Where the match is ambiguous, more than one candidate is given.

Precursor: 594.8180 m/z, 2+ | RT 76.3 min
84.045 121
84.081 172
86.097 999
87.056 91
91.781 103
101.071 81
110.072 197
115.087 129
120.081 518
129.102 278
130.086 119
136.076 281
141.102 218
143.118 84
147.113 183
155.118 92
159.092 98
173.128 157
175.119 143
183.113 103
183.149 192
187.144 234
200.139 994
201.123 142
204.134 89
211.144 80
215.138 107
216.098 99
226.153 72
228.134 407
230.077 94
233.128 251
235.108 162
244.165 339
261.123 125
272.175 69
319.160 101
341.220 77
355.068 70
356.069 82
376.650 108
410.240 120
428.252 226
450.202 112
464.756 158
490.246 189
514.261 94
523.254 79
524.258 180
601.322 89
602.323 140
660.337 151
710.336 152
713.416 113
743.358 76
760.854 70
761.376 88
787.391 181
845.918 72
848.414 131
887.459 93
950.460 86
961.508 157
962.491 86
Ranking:
1) NILSTPIMN[Deamidated]GK, probability 98%
Modified residues: deamidation on N9 | Elemental formula: C51H89N13O17S | Error: -0.5 ppm | Share of listed intensity explained: 41% | Cleavages seen: 8 of 10 | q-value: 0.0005 | Protein match: Rod cGMP-specific 3',5'-cyclic phosphodiesterase subunit beta (Pde6b, P23440) | Observed mass: 1187.621 Da | Residues the ladder does not order: N1-I2, P6-I7
Ions assigned: K-NH3 immonium (84.08); L/I immonium (86.10); a1 (87.06); y1-H2O (129.10); y1-NH3 (130.09); y1 (147.11); a2 (200.14); y2 (204.13); b2 (228.13); y3 (319.16); b3 (341.22); b4-H2O (410.24); b4 (428.25); y4 (450.20); y6 (660.34); y7 (761.38); y8 (848.41); y9 (961.51)

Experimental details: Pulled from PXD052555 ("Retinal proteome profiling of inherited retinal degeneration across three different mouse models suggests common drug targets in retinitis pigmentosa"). The material is from Mus musculus. Experimental condition: material: retina; genotype: wild type; health: healthy; time: postnatal day 38; setting: dark rearing to postnatal day 28, then cyclic light rearing for 9 days; sex: female. Proteins were digested with trypsin. Fragment spectra were generated by HCD and measured on Q Exactive.